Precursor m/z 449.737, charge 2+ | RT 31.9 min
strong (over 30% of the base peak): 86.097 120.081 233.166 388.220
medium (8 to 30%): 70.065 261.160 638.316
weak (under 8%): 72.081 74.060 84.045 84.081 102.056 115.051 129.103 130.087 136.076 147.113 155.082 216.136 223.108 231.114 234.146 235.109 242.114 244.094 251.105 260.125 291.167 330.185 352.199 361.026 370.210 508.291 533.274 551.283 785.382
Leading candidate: LFSYPGSK
Assignment confidence: 99%
Calculated monoisotopic mass: 897.4596 Da; Explained intensity: 95%; Backbone bonds with an ion: 7 of 7
Labelled peaks:
70.065 → imm(P)
84.081 → imm(K-17)
86.097 → imm(L/I)
120.081 → imm(F)
129.103 → y1-18
130.087 → y1-17
136.076 → imm(Y)
147.113 → y1
155.082 → int. PG
216.136 → y2-18
223.108 → int. SY-28
233.166 → a2
234.146 → y2
235.109 → int. FS
242.114 → int. PGS
251.105 → int. SY
261.160 → b2
291.167 → y3
330.185 → b3-18
370.210 → y4-18
388.220 → y4
533.274 → y5-18
551.283 → y5
638.316 → y6
785.382 → y7

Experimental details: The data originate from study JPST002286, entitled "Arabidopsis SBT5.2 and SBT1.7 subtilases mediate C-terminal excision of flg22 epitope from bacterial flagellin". Experimental condition: organism: Arabidopsis thaliana; strain: Columbia; material: submerged culture medium; genotype: wild type; medium: B5 liquid medium with 1% sucrose; extract: Lys-C/trypsin digest. Digestion of the proteins employed trypsin. Instrument: Q Exactive (fragmentation by HCD).